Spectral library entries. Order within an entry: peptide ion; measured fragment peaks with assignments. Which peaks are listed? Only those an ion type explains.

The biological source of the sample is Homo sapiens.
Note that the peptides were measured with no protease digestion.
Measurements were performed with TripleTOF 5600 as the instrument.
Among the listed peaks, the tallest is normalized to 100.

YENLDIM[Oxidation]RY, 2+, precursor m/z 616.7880
[265.119, 100] (a2+)
[293.118, 82] (b2+)
[338.187, 29] (y2+)
[407.162, 40] (b3+)
[485.219, 26] (y3+)
[762.418, 19] (y6-CH4SO+)
[826.416, 20] (y6+)
[876.462, 90] (y7-CH4SO+)
[940.457, 71] (y7+)
[1069.486, 64] (y8+)
How sure: 0.99